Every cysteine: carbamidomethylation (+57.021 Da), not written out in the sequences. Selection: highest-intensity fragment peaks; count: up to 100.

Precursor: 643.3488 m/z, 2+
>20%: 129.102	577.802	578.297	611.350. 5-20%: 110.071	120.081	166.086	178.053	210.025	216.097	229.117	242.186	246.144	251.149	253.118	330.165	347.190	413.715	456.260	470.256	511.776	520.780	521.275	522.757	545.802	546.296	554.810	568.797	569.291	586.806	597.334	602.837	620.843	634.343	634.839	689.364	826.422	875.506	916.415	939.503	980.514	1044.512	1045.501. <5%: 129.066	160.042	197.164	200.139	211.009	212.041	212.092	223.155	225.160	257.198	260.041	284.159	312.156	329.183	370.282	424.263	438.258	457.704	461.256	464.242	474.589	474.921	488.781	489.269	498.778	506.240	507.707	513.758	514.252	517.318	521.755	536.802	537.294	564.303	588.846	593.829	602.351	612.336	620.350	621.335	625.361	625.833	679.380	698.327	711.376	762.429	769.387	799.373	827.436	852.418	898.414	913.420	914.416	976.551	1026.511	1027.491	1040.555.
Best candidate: IKKM(ox)GDHLTNL - near certain
Calculated monoisotopic mass: 1284.6860 Da
Backbone bonds with an ion: 9 of 10
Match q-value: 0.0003
Source protein: Ferritin light chain (FTL, P02792)
Neutral mass: 1284.683 Da
Residues the ladder does not order: G5-D6
Peaks accounted for: immonium H at 110.071, int. TN at 216.097, int. HL-CO at 223.155, b2-NH3+ at 225.160, y2-NH3+ at 229.117, b2+ at 242.186, y2+ at 246.144, int. HL at 251.149, int. KK at 257.198, y3-H2O+ at 329.183, y3-NH3+ at 330.165, y3+ at 347.190, b3+ at 370.282, b7++ at 413.715, b8-H2O++ at 461.256, b8++ at 470.256, b9-H2O++ at 511.776, y9-H2O++ at 513.758, b4+ at 517.318, b9++ at 520.780, y9++ at 522.757, y10-CH4SO++ at 554.810, b10-H2O++ at 568.797, b10-NH3++ at 569.291, b10++ at 577.802, y10-NH3++ at 578.297, y10++ at 586.806, y5+ at 597.334, prec-CH4SO++ at 611.350, b6-CH4SO+ at 625.361, prec-H2O++ at 634.343, prec-NH3++ at 634.839, b6+ at 689.364, b7-CH4SO+ at 762.429, y7+ at 769.387, b7+ at 826.422, y8-CH4SO+ at 852.418, b8-CH4SO+ at 875.506, y8-H2O+ at 898.414, y8+ at 916.415, b8+ at 939.503, b9-CH4SO+ at 976.551, y9-CH4SO+ at 980.514, y9-H2O+ at 1026.511, y9-NH3+ at 1027.491, b9+ at 1040.555, y9+ at 1044.512

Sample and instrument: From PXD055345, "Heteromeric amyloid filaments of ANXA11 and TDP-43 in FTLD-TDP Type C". The sample analysed here came from Homo sapiens. Sample conditions: material: prefrontal cortex, sarkosyl-insoluble filament extract; clinical group: FTLD-TDP type C; extract: sarkosyl-insoluble, chymotrypsin digest; fraction: 1. Digestion: chymotrypsin. These are HCD spectra acquired on Q Exactive Plus.